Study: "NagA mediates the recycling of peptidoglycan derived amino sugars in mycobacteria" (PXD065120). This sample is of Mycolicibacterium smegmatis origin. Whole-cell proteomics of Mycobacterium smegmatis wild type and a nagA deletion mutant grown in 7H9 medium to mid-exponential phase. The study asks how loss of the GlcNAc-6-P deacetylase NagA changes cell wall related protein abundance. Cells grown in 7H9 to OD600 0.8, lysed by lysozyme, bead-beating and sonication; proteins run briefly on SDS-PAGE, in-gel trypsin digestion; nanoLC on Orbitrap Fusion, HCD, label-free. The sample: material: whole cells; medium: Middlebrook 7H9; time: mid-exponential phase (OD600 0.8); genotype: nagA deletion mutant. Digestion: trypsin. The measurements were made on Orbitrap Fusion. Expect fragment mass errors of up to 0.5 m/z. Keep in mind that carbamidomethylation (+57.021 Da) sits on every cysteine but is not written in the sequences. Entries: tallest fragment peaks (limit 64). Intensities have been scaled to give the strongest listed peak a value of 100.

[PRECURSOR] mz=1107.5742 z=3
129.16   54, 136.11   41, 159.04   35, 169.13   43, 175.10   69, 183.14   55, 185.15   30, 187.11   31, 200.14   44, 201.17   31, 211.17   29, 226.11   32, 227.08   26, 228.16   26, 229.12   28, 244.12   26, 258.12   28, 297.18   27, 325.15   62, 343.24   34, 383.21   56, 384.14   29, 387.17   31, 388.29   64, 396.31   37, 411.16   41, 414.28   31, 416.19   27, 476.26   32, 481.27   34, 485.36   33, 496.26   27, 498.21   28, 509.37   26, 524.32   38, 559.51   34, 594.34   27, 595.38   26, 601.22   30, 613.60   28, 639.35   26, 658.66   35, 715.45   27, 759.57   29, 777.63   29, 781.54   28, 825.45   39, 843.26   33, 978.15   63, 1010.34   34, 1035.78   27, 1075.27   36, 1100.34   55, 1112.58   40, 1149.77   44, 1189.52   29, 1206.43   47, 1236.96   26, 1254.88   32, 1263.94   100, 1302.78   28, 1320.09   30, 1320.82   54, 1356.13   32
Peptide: TGQPLNALDLVEDAQTTVLTPQGDAVVADGRR
Probability correct: 90%
Modifications: none; Precursor error: -0.0 ppm; Source protein: Luciferase-like monooxygenase (MSMEI_4902, I7GDC7); Position in protein: 260-291; Protein's organism: Mycolicibacterium smegmatis; Residues whose order the peaks leave open: T1-G2, Q3-N6, A14-T17, V18-D29, G30-R31
Fragment annotation: 159.04 b2; 175.10 y1; 388.29 y3; 594.34 b6-NH3; 777.63 y15^2; 978.15 y19^2; 1035.78 y20^2; 1100.34 y21^2; 1149.77 y22^2; 1206.43 y23^2; 1263.94 y24^2; 1320.09 y25^2; 1356.13 y26^2